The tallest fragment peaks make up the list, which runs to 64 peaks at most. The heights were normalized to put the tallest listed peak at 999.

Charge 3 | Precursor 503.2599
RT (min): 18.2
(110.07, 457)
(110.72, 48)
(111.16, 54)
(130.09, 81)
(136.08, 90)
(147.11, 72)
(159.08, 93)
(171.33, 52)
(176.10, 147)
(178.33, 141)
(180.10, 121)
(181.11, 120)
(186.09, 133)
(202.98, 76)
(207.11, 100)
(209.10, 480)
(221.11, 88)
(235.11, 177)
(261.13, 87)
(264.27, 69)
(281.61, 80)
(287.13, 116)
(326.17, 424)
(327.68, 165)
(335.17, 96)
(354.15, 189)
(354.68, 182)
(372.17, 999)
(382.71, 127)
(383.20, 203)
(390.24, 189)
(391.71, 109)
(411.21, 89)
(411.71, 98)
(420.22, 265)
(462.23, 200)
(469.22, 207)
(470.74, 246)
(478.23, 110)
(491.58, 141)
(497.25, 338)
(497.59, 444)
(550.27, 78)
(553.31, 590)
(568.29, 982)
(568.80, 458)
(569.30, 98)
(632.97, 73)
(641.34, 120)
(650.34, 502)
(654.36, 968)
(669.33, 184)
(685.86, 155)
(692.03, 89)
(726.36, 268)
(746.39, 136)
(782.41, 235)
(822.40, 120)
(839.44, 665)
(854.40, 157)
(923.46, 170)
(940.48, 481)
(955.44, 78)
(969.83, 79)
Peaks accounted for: {"372.17": "b3", "568.29": "b5", "654.36": "y5", "839.44": "y7", "553.31": "y4", "650.34": "y11^2", "940.48": "y8", "209.10": "b2", "568.80": "y10^2", "110.07": "H immonium", "497.59": "precursor-NH3^3", "326.17": "b6-H2O^2", "497.25": "precursor-H2O^3", "726.36": "b7", "420.22": "y7^2", "470.74": "y8^2", "782.41": "y6", "469.22": "b4", "383.20": "y6-NH3^2", "462.23": "y8-NH3^2", "354.15": "b3-H2O", "390.24": "y3", "669.33": "b6", "354.68": "b7-H2O^2", "235.11": "b4^2", "923.46": "y8-NH3", "327.68": "y5^2", "685.86": "y12^2", "186.09": "int GQ", "382.71": "y6-H2O^2", "641.34": "y11-H2O^2", "822.40": "y7-NH3", "181.11": "a2", "287.13": "int TGQ", "478.23": "b9^2", "391.71": "y6^2", "411.71": "y7-NH3^2", "335.17": "b6^2", "159.08": "int TG", "136.08": "Y immonium", "411.21": "y7-H2O^2", "130.09": "y1-NH3", "550.27": "b5-H2O", "147.11": "y1"}
Proposed peptides:
1. HAYPVTGQTYSRK 0.99
Modifications: none | Error: -0.0 ppm | Bond coverage: 11 of 12 | Order not shown by the fragments: S11-R12

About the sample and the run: Organisms in this study: Yarrowia lipolytica and Rhodotorula toruloides. Sample details: strain: IFO0880; material: cells; method: label-free data-dependent acquisition, Orbitrap Fusion Lumos. Protease for the digest: trypsin. Ion dissociation was performed by HCD.